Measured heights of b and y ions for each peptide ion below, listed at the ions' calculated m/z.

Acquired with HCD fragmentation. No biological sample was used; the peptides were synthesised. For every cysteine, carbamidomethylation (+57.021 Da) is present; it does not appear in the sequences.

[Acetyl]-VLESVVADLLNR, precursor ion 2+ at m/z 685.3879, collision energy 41
175.119 539 = y1
255.170 869 = b2
289.162 260 = y2
384.213 260 = b3
402.246 150 = y3
471.245 120 = b4
515.330 999 = y4
570.313 50 = b5
630.357 400 = y5
701.394 669 = y6
800.462 989 = y7
899.531 310 = y8
986.563 639 = y9
1115.605 180 = y10

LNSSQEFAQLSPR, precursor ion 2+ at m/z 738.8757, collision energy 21
175.119 30 = y1
228.134 380 = b2
272.172 699 = y2
315.166 180 = b3
359.204 999 = y3
402.198 70 = b4
472.288 330 = y4
530.257 120 = b5
538.280 40 = y9++
581.796 30 = y10++
600.346 380 = y5
625.312 190 = y11++
659.299 160 = b6
671.383 460 = y6
682.334 130 = y12++
806.368 100 = b7
818.452 500 = y7
877.405 90 = b8
947.495 410 = y8
1005.464 140 = b9
1075.553 220 = y9
1118.548 250 = b10
1162.585 200 = y10
1205.580 160 = b11
1249.617 340 = y11
1363.660 10 = y12

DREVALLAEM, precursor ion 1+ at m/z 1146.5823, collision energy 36
272.135 130 = b2
279.101 40 = y2
350.138 40 = y3
401.178 170 = b3
463.222 20 = y4
500.246 90 = b4
571.283 150 = b5
647.343 20 = y6
684.367 130 = b6
797.452 170 = b7
868.489 130 = b8
997.531 360 = b9
1031.555 999 = y9

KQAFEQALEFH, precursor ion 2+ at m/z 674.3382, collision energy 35
156.077 999 = y1
257.161 70 = b2
303.145 390 = y2
328.198 60 = b3
432.188 140 = y3
475.266 20 = b4
545.272 80 = y4
604.309 20 = b5
616.309 70 = y5
732.367 20 = b6
744.367 30 = y6
803.405 50 = b7
873.410 30 = y7
916.489 20 = b8
1020.479 40 = y8
1045.531 40 = b9
1091.516 70 = y9
1192.600 10 = b10
1219.574 10 = y10

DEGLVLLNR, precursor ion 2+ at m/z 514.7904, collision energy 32
175.119 90 = y1
245.077 539 = b2
289.162 110 = y2
302.098 999 = b3
402.246 290 = y3
415.182 170 = b4
514.251 20 = b5
515.330 939 = y4
614.398 959 = y5
727.482 100 = y6
784.504 559 = y7

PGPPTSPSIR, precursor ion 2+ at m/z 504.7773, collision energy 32
155.081 170 = b2
175.119 20 = y1
252.134 30 = b3
349.187 10 = b4
379.214 150 = y7++
427.740 999 = y8++
456.251 30 = y9++
472.288 40 = y4
559.320 50 = y5
660.367 70 = y6
757.420 400 = y7
854.473 50 = y8
911.495 140 = y9

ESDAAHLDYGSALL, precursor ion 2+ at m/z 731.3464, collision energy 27
132.102 130 = y1
217.082 30 = b2
245.186 799 = y2
316.223 30 = y3
332.109 10 = b3
403.146 10 = b4
460.277 10 = y5
501.712 20 = b9++
530.223 60 = b10++
573.739 290 = b11++
609.257 250 = b12++
611.242 100 = b6
623.340 20 = y6
665.799 40 = b13++
724.326 120 = b7
839.353 140 = b8
988.510 10 = y9
1002.416 140 = b9
1059.438 110 = b10
1146.470 210 = b11
1217.507 999 = b12
1245.611 10 = y12
1330.591 140 = b13

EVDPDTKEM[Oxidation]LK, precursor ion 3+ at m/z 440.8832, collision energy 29
147.113 40 = y1
260.197 10 = y2
332.689 20 = y5++
383.212 160 = y6++
407.232 20 = y3
440.726 100 = y7++
489.252 999 = y8++
536.275 70 = y4
546.766 340 = y9++
664.370 40 = y5
765.417 100 = y6
880.444 80 = y7